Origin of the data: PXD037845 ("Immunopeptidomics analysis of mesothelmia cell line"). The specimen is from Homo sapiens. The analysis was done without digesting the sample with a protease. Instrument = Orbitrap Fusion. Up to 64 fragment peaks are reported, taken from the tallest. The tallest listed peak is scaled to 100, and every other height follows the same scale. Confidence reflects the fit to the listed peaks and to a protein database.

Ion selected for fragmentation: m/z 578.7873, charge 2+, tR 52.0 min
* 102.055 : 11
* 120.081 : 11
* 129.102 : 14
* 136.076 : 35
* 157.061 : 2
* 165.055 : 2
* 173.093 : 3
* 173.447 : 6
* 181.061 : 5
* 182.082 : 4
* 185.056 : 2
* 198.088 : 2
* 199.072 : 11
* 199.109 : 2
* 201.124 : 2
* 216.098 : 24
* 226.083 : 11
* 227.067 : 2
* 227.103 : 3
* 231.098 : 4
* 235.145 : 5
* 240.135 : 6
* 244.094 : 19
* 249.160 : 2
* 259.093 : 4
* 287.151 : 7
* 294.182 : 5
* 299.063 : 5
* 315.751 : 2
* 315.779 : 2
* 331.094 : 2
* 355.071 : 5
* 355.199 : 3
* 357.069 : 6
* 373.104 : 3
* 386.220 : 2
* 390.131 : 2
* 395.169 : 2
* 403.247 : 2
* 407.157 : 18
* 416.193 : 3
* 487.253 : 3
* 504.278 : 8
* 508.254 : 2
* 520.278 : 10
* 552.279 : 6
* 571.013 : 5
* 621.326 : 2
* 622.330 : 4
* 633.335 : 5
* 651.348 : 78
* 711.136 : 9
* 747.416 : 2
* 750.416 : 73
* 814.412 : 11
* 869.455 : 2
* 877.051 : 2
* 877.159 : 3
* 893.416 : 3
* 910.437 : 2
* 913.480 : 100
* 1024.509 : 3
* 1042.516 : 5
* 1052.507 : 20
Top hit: NEYVFRETV
Assignment confidence: very strong
Modifications: none | Elemental formula: C52H77N13O17 | Matched intensity: 67% | Backbone bonds with an ion: 5 of 8 | Protein: tRNA N(3)-cytidine methyltransferase METTL6 (METTL6, Q8TCB7) | Position in protein: 241-249 | Species: Homo sapiens | Measured neutral mass: 1155.560 Da
Matched peaks:
* 102.055 : 11 "Imm-E"
* 120.081 : 11 "Imm-F"
* 129.102 : 14 "?"
* 136.076 : 35 "Imm-Y"
* 157.061 : 2 "?"
* 165.055 : 2 "?"
* 173.093 : 3 "?"
* 173.447 : 6 "?"
* 181.061 : 5 "?"
* 182.082 : 4 "?"
* 185.056 : 2 "?"
* 198.088 : 2 "?"
* 199.072 : 11 "?"
* 199.109 : 2 "?"
* 201.124 : 2 "y2-H2O"
* 216.098 : 24 "a2"
* 226.083 : 11 "b2-H2O"
* 227.067 : 2 "b2-NH3"
* 227.103 : 3 "?"
* 231.098 : 4 "internal ET"
* 235.145 : 5 "?"
* 240.135 : 6 "?"
* 244.094 : 19 "b2"
* 249.160 : 2 "?"
* 259.093 : 4 "?"
* 287.151 : 7 "?"
* 294.182 : 5 "?"
* 299.063 : 5 "?"
* 315.751 : 2 "?"
* 315.779 : 2 "?"
* 331.094 : 2 "?"
* 355.071 : 5 "?"
* 355.199 : 3 "?"
* 357.069 : 6 "?"
* 373.104 : 3 "?"
* 386.220 : 2 "?"
* 390.131 : 2 "b3-NH3"
* 395.169 : 2 "?"
* 403.247 : 2 "internal VFR"
* 407.157 : 18 "b3"
* 416.193 : 3 "?"
* 487.253 : 3 "y4-NH3"
* 504.278 : 8 "y4"
* 508.254 : 2 "?"
* 520.278 : 10 "?"
* 552.279 : 6 "?"
* 571.013 : 5 "?"
* 621.326 : 2 "?"
* 622.330 : 4 "?"
* 633.335 : 5 "y5-H2O"
* 651.348 : 78 "y5"
* 711.136 : 9 "?"
* 747.416 : 2 "?"
* 750.416 : 73 "y6"
* 814.412 : 11 "?"
* 869.455 : 2 "?"
* 877.051 : 2 "?"
* 877.159 : 3 "?"
* 893.416 : 3 "?"
* 910.437 : 2 "?"
* 913.480 : 100 "y7"
* 1024.509 : 3 "y8-H2O"
* 1042.516 : 5 "y8"
* 1052.507 : 20 "?"